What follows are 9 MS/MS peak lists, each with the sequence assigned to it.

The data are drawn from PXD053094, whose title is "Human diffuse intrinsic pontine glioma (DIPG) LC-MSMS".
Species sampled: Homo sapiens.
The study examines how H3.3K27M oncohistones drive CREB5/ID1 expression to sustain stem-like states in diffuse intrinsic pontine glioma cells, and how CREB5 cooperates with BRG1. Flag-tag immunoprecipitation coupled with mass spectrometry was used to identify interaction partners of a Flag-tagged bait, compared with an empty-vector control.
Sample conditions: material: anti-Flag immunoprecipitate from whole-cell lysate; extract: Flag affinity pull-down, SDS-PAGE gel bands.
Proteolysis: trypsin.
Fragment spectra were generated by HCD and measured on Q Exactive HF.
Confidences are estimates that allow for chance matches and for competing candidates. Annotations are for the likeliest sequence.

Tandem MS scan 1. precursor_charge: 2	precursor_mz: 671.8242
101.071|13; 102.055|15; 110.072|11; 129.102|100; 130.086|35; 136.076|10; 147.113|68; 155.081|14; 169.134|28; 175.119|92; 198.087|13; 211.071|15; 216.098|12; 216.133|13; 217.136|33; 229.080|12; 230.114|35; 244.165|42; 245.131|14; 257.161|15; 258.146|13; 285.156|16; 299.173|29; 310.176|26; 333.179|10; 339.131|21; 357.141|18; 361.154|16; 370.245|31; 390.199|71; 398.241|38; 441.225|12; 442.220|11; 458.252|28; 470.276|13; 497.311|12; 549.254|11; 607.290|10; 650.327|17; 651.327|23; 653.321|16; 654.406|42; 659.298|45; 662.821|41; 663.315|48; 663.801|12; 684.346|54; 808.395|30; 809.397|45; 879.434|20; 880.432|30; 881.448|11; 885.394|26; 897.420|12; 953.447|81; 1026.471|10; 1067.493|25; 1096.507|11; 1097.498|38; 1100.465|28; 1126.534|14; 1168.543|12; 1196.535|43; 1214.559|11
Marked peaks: 147.113 y1 +K; 333.179 y3 +GE; 390.199 y4 +G; 659.298 y7 +PGD; 885.394 y9 +PE; 155.081 b2 +GP; 458.252 b4 +FR; 684.346 b6 +PE; 953.447 b9 +PGD; 1067.493 b11 +GG; 1196.535 b12 +E; 129.102 y1-H2O; 130.086 y1-NH3; 258.146 y2-H2O; 441.225 b4-NH3; 1168.543 a12; 662.821 precursor-H2O²⁺; 663.315 precursor-NH3²⁺; 102.055 immonium E
Assignment: GPFRPEPGDGGEK
Confidence in the match: 0.99
Competing matches: none in contention
Mass error: +1.9 ppm
Explained intensity: 43%
Protein: YLP motif-containing protein 1 (YLPM1, P49750)
Organism: Homo sapiens

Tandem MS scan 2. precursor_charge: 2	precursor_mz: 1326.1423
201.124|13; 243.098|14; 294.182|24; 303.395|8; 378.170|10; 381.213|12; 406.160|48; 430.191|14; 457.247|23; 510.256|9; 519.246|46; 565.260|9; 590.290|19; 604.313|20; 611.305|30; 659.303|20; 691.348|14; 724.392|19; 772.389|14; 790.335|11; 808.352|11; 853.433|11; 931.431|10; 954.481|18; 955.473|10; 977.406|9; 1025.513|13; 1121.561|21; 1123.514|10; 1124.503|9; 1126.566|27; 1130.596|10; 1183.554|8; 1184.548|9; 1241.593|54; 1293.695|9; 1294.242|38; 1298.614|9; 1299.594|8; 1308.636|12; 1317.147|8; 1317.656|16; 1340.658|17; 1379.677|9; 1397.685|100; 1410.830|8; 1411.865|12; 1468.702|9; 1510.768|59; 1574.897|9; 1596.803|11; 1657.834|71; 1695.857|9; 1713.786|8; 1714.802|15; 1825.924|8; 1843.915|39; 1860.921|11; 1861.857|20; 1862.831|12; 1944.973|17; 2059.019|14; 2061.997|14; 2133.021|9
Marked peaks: 294.182 y2 +FK; 381.213 y3 +S; 510.256 y4 +E; 611.305 y5 +T; 724.392 y6 +I; 853.433 y7 +E; 954.481 y8 +T; 1025.513 y9 +A; 1126.566 y10 +T; 1241.593 y11 +D; 1340.658 y12 +V; 1397.685 y13 +G; 1510.768 y14 +L; 1657.834 y15 +F; 1843.915 y16 +W; 1944.973 y17 +T; 2059.019 y18 +N; 201.124 b2 +SI; 430.191 b4 +ND; 808.352 b7 +YNT; 1379.677 y13-H2O; 790.335 b7-H2O; 977.406 b8-NH3
Assignment: SINDYNTWFLGVDTATEITESFK
Confidence in the match: 0.99
Competing matches: none in contention
Mass error: +9.9 ppm
Explained intensity: 51%
Protein: Intermembrane lipid transfer protein VPS13C (VPS13C, Q709C8)
Organism: Homo sapiens

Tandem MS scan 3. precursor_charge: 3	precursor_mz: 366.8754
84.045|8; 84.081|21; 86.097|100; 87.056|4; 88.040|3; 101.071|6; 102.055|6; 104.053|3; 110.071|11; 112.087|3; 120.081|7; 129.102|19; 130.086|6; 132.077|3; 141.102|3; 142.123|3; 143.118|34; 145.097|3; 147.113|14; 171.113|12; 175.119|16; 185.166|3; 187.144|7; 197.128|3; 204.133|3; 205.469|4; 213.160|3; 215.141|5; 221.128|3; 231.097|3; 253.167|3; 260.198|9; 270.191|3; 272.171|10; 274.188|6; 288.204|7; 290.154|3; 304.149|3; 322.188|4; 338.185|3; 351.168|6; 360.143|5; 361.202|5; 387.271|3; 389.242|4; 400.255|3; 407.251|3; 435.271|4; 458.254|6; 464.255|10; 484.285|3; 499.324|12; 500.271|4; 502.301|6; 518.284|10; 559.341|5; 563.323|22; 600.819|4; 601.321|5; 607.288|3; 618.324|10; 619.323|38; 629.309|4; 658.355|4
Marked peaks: 175.119 y1 +R; 322.188 y2 +F; 435.271 y3 +L; 270.191 b2 +LR; 407.251 b3 +H; 204.133 b3²⁺; 253.167 b2-NH3; 389.242 b3-H2O; 518.284 b4-NH3; 361.202 precursor-NH3³⁺; 84.045 immonium E-H2O; 86.097 immonium L/I; 101.071 immonium Q; 102.055 immonium E; 110.071 immonium H; 112.087 immonium R-NH3; 120.081 immonium F
Assignment: LRHQELFR
Confidence in the match: 0.90
Competing matches: none in contention
Mass error: -4.6 ppm
Explained intensity: 36%
Protein: Ribosome biogenesis protein NOP53 (NOP53, Q9NZM5)
Organism: Homo sapiens

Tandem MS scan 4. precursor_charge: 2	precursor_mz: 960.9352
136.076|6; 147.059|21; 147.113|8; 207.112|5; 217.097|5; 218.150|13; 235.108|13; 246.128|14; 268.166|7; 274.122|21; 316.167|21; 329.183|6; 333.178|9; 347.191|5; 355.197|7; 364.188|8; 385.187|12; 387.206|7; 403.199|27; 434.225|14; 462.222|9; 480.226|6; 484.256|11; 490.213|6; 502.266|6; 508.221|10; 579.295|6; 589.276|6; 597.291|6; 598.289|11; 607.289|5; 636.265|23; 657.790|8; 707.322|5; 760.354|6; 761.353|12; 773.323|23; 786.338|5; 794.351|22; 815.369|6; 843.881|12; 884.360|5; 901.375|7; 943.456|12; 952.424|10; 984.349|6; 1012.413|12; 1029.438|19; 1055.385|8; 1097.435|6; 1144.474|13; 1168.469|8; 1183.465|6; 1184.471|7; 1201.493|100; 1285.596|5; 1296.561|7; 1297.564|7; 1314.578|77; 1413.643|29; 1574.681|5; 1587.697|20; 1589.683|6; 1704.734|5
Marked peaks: 147.113 y1 +K; 218.150 y2 +A; 347.191 y3 +E; 462.222 y4 +D; 636.265 y5 +C[+71.0371]; 773.323 y6 +H; 901.375 y7 +Q; 1029.438 y8 +Q; 1144.474 y9 +D; 1201.493 y10 +G; 1314.578 y11 +L; 657.790 y11²⁺; 1413.643 y12 +V; 707.322 y12²⁺; 1587.697 y13 +C[+71.0371]; 794.351 y13²⁺; 843.881 y14²⁺ +V; 235.108 b2 +FS; 508.221 b4 +VC[+71.0371]; 607.289 b5 +V; 1285.596 b11; 1574.681 b13 +C[+71.0371]D; 329.183 y3-H2O; 884.360 y7-NH3; 1012.413 y8-NH3; 1183.465 y10-H2O; 1184.471 y10-NH3; 1296.561 y11-H2O; 1297.564 y11-NH3; 217.097 b2-H2O; 316.167 b3-H2O; 490.213 b4-H2O; 589.276 b5-H2O; 207.112 a2; 480.226 a4; 579.295 a5; 952.424 precursor-NH3²⁺; 246.128 internal VC[+71.0371]-CO; 274.122 internal VC[+71.0371]; 387.206 internal C[+71.0371]VL
Assignment: FSVC[+71.0371]VLGDQQHC[+71.0371]DEAK
Confidence in the match: 0.99
Competing matches: none in contention
Mass error: +2.7 ppm
Explained intensity: 72%
Protein: Large ribosomal subunit protein uL1 (RPL10A, P62906)
Organism: Homo sapiens

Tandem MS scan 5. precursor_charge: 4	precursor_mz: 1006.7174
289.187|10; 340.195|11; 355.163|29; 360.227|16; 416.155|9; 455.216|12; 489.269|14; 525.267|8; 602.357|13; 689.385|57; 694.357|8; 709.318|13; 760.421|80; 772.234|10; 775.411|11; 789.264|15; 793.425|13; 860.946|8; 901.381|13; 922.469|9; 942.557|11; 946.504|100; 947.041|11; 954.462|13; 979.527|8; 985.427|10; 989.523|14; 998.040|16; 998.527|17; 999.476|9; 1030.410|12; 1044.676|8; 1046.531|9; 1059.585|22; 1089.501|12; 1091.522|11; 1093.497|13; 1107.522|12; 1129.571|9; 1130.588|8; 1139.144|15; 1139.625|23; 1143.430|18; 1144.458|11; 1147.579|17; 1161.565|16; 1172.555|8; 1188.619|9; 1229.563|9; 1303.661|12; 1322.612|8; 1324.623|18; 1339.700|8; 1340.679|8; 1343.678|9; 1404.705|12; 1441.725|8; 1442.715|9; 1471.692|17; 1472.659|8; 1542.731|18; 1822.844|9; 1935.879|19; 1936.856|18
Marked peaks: 289.187 y3 +AAK; 360.227 y4 +A; 489.269 y5 +E; 602.357 y6 +L; 689.385 y7 +S; 760.421 y8 +A; 946.504 y9 +W; 1059.585 y10 +L; 1188.619 y11 +E; 1303.661 y12 +D; 1404.705 y13 +T; 416.155 b3 +DNW; 789.264 b6 +EDE; 1143.430 b9 +PQE; 772.234 b6-NH3; 355.163 internal EPQ; 455.216 internal PLED; 694.357 internal PQEPNK; 709.318 internal PQEPQE
Assignment: DNWEDEPQEPQEPNKVPLEDTETDELWASLEAAAK
Confidence in the match: 0.90
Competing matches: none in contention
Mass error: +5.5 ppm
Explained intensity: 46%
Protein: WD repeat-containing protein 74 (WDR74, Q6RFH5)
Organism: Homo sapiens

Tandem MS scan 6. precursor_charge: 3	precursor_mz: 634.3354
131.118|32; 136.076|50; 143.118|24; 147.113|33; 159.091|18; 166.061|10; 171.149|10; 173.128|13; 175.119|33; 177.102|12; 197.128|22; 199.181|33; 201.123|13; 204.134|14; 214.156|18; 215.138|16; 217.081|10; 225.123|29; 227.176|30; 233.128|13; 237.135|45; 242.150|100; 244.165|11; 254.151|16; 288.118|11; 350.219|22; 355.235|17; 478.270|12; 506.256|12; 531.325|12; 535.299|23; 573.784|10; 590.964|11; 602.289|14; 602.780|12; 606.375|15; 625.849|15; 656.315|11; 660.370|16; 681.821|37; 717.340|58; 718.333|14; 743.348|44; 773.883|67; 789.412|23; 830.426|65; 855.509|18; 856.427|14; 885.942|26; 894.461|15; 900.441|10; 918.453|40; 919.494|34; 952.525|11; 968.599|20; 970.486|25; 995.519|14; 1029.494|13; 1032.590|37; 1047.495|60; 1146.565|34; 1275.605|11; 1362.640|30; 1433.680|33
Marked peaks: 147.113 y1 +K; 531.325 y4 +ERV; 660.370 y5 +E; 789.412 y6 +E; 918.453 y7 +E; 1047.495 y8 +E; 1146.565 y9 +V; 573.784 y9²⁺; 1275.605 y10 +E; 1362.640 y11 +S; 681.821 y11²⁺; 1433.680 y12 +A; 717.340 y12²⁺; 773.883 y13²⁺ +L; 830.426 y14²⁺ +I; 894.461 y15²⁺ +Q; 242.150 b2 +IQ; 355.235 b3 +I; 900.441 y7-H2O; 1029.494 y8-H2O; 885.942 y15-NH3²⁺; 225.123 b2-NH3; 214.156 a2; 199.181 internal IL-CO; 217.081 internal SE; 227.176 internal IL; 288.118 internal ASE
Assignment: IQILASEVEEEEERVK
Confidence in the match: 0.99
Competing matches: none in contention
Mass error: +2.9 ppm
Explained intensity: 54%
Protein: Centromere protein Q (CENPQ, Q7L2Z9)
Organism: Homo sapiens

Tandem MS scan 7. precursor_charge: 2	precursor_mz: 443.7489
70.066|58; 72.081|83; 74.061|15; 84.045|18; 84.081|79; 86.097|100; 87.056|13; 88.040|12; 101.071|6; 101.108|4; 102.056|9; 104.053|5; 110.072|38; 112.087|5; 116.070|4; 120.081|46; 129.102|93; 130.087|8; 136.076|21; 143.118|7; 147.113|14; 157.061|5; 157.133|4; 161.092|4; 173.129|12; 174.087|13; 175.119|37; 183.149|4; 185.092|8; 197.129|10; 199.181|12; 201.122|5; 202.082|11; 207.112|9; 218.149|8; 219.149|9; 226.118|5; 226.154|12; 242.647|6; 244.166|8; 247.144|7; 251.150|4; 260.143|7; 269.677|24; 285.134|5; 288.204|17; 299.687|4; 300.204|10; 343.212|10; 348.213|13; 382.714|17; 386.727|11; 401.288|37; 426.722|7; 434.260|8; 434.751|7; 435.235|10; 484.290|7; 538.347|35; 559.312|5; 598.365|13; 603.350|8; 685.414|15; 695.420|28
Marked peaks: 175.119 y1 +R; 288.204 y2 +L; 401.288 y3 +L; 538.347 y4 +H; 269.677 y4²⁺; 685.414 y5 +F; 343.212 y5²⁺; 386.727 y6²⁺ +S; 202.082 b2 +NS; 87.056 a1; 174.087 a2; 435.235 precursor-NH3²⁺; 86.097 immonium L/I; 110.072 immonium H; 112.087 immonium R-NH3; 120.081 immonium F
Assignment: NSFHLLR
Confidence in the match: 0.99
Competing matches: none in contention
Mass error: +1.3 ppm
Explained intensity: 37%
Protein: Rapamycin-insensitive companion of mTOR (RICTOR, Q6R327)
Organism: Homo sapiens

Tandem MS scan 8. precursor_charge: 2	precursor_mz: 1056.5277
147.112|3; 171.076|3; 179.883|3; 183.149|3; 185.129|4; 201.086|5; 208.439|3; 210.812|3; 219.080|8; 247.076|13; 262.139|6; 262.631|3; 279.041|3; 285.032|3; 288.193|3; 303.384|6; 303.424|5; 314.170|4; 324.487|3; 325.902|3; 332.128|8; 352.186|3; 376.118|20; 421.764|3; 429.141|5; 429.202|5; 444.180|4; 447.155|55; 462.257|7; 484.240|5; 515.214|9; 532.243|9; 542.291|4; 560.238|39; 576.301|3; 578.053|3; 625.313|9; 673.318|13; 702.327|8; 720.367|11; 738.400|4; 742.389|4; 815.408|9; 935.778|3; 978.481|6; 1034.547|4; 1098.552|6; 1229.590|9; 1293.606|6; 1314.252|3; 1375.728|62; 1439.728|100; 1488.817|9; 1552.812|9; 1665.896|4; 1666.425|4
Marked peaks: 147.112 y1 +K; 262.139 y2 +D; 462.257 y4 +SI; 625.313 y5 +Y; 738.400 y6 +I; 1098.552 y9 +NM[+15.9949]V; 1229.590 y10 +M; 1439.728 y12 +PL; 720.367 y12²⁺; 1552.812 y13 +L; 1665.896 y14 +L; 247.076 b2 +DM; 376.118 b3 +E; 447.155 b4 +A; 560.238 b5 +L; 673.318 b6 +L; 1034.547 y9-CH4SO; 1375.728 y12-CH4SO; 1488.817 y13-CH4SO; 429.141 b4-H2O; 219.080 a2; 532.243 a5; 185.129 internal AL; 201.086 internal EA; 314.170 internal EAL; 332.128 internal MEA; 702.327 internal PLMNM[+15.9949]V
Assignment: DMEALLPLMNM[+15.9949]VIYSIDK
Confidence in the match: 0.98
Competing matches: none in contention
Mass error: +2.6 ppm
Explained intensity: 79%
Protein: PAT complex subunit CCDC47 (CCDC47, Q96A33)
Organism: Homo sapiens

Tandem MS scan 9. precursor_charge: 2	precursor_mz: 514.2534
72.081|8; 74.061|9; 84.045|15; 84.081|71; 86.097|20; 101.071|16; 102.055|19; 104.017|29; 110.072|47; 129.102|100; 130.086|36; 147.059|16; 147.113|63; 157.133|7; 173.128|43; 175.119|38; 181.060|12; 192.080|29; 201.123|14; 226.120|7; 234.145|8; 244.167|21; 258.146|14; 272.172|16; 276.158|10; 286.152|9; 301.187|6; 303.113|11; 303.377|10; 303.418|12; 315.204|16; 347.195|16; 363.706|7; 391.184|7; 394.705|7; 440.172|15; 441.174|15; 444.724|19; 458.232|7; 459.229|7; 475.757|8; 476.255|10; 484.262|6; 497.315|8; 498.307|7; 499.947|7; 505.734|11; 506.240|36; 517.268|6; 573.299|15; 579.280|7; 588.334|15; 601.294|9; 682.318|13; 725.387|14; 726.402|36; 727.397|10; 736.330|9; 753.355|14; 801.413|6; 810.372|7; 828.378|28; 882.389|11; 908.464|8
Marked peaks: 147.113 y1 +K; 276.158 y2 +E; 347.195 y3 +A; 588.334 y5 +LQ; 725.387 y6 +H; 303.113 b2 +C[+71.0371]Q; 440.172 b3 +H; 129.102 y1-H2O; 130.086 y1-NH3; 258.146 y2-H2O; 458.232 y4-NH3; 147.059 a1; 505.734 precursor-NH3²⁺; 84.045 immonium E-H2O; 84.081 immonium K-NH3; 86.097 immonium L/I; 101.071 immonium Q; 102.055 immonium E; 110.072 immonium H
Assignment: C[+71.0371]QHLQAEK
Confidence in the match: 0.99
Competing matches: none in contention
Mass error: +0.6 ppm
Explained intensity: 46%
Protein: Myosin-9 (MYH9, P35579)
Organism: Homo sapiens